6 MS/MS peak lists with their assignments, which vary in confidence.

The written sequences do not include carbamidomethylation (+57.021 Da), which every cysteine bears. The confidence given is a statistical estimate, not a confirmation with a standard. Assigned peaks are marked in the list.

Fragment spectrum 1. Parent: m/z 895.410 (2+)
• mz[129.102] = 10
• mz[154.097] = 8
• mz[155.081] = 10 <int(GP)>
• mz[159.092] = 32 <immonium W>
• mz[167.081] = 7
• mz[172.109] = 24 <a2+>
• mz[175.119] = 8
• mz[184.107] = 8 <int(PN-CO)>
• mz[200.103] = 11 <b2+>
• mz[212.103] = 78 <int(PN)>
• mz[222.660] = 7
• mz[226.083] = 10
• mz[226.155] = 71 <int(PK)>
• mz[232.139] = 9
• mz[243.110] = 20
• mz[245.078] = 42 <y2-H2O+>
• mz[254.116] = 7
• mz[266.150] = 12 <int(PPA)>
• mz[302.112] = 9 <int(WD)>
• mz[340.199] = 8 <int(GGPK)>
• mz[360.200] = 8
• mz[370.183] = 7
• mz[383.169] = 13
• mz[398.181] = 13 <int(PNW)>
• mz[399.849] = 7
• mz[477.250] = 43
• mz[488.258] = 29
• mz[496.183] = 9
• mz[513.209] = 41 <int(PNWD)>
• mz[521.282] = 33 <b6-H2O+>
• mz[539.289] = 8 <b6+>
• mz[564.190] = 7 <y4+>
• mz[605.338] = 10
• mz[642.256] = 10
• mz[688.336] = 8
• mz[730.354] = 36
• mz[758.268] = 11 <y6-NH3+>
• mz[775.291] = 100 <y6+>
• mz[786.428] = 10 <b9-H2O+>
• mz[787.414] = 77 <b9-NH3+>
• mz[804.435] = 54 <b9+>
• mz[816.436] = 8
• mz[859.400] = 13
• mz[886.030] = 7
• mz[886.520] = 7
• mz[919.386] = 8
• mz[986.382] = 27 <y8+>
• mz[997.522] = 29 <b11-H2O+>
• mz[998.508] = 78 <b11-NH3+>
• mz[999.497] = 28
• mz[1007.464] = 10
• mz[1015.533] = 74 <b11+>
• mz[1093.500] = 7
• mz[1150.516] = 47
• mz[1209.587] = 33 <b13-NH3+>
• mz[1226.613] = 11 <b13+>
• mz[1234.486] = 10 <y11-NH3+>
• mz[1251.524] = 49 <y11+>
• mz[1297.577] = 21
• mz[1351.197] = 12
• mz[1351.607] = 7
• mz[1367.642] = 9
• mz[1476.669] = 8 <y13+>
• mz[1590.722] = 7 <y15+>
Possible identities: {"QAGGPKPPAPNPNWDED": "90%"}
Modified residues: none | Monoisotopic mass: 1788.8067 Da | Observed mass: 1788.805 Da

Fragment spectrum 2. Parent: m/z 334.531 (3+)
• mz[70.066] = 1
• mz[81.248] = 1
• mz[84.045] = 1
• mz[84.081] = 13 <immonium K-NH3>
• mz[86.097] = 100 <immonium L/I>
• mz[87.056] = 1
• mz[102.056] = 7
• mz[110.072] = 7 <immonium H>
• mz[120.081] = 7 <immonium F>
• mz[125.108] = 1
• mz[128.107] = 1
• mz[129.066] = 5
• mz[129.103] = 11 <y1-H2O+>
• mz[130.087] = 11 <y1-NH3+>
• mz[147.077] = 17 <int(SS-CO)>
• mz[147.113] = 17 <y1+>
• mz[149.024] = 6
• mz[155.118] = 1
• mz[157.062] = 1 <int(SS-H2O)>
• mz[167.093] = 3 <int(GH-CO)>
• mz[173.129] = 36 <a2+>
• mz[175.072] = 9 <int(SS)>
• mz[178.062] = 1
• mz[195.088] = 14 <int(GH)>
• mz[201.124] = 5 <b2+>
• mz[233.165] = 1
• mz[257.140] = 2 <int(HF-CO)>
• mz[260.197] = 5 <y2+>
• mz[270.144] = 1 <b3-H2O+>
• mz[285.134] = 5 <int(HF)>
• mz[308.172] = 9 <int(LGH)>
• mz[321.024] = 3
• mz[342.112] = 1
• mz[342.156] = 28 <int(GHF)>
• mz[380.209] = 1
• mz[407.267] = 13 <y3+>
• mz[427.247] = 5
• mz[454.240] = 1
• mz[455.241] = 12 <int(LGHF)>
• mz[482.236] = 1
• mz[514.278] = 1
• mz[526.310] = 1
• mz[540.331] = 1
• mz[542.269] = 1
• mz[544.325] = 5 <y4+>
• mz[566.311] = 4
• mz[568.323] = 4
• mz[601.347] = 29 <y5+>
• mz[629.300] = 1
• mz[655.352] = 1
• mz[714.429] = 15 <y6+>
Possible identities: {"LSSLGHFLK": "99%"}
Modified residues: none | Monoisotopic mass: 1000.5706 Da | Protein: HPt domain-containing protein (BJF96_g307, A0A2J8F8H0) | Residues: 81-89 | Organism: Verticillium dahliae | Observed mass: 1000.571 Da

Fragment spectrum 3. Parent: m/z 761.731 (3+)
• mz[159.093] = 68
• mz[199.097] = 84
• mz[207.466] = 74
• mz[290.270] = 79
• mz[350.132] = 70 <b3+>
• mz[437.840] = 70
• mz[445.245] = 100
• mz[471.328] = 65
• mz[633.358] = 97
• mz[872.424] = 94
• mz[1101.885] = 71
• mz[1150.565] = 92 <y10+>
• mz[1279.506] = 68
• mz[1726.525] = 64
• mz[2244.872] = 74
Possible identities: {"EYGIPIYAILTLDDIIEGM(ox)K": "60%"}
Observed mass: 2282.171 Da

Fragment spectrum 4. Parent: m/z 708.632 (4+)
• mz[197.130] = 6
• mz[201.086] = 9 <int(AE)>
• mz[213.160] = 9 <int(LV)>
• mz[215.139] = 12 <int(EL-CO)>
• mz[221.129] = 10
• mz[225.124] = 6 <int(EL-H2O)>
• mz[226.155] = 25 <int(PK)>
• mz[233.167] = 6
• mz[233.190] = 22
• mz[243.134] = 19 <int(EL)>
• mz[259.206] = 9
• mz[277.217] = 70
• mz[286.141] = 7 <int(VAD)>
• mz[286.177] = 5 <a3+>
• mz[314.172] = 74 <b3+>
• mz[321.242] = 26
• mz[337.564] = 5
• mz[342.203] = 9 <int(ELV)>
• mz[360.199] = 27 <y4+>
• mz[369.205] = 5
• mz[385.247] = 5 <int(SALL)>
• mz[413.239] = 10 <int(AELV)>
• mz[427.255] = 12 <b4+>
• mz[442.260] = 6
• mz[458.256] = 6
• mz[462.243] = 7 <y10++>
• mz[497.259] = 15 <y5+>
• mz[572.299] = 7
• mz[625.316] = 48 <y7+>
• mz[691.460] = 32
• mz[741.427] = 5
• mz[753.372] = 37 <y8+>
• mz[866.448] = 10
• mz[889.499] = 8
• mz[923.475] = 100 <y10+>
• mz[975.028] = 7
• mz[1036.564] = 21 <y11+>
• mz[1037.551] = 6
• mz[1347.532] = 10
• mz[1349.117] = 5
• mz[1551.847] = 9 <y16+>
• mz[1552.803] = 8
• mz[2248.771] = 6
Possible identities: {"LAELVVADEDPKPFSALLGLQGAHGAGR": "90%"}
Modified residues: none | Monoisotopic mass: 2830.4977 Da | Protein: SYO1-like TPR repeats domain-containing protein (BJF96_g8548, A0A2J8EUN3) | Residues: 217-244 | Organism: Verticillium dahliae | Observed mass: 2830.499 Da

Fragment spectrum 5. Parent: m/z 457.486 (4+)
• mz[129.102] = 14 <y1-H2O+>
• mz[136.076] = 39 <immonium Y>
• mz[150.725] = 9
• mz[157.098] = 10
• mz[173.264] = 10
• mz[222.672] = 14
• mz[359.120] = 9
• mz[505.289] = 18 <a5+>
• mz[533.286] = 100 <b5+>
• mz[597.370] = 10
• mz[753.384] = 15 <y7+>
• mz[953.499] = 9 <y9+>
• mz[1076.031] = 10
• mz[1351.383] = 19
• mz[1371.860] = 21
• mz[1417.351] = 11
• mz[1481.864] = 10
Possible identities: {"FRGTAPM(ox)PSIGYGSNKK": "60%"}
Observed mass: 1825.915 Da

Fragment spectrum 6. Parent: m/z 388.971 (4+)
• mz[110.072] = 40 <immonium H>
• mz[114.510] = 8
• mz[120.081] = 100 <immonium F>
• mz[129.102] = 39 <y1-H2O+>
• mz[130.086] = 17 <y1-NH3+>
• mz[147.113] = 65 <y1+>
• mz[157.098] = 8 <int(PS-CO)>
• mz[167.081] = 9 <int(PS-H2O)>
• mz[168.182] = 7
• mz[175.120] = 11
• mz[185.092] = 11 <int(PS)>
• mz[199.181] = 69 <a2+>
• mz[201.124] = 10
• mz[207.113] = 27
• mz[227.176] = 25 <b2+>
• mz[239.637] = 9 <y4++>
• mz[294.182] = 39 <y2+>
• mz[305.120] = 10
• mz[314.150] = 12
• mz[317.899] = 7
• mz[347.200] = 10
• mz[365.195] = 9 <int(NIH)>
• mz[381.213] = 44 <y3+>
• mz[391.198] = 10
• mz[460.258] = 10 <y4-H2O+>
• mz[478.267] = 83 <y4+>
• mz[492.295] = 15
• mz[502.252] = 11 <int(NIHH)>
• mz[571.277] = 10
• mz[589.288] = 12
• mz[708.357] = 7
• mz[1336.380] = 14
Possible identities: {"IINIHHSFLPSFK": "90%"}
Modified residues: none | Monoisotopic mass: 1551.8562 Da | Protein: ACT domain-containing protein (BJF96_g9901, A0A2J8DA83) | Residues: 187-199 | Organism: Verticillium dahliae | Observed mass: 1551.855 Da

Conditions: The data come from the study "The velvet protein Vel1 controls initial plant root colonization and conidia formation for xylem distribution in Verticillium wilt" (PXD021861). The biological source of the sample is Verticillium dahliae JR2. The study characterises the four velvet proteins of the plant-pathogenic fungus Verticillium dahliae (Vel1, Vel2, Vel3, Vos1) in development, secondary metabolism and tomato infection. For the proteomics part, GFP-tagged velvet proteins were affinity-purified from vegetative mycelium with GFP-Trap beads and compared with free GFP and wild-type controls to find interaction partners. Enzymatic digestion was performed using trypsin. Acquisition instrument: Q Exactive HF. Peaks come from MaxQuant's processed lists, in which most multiply charged fragments are given as 1+.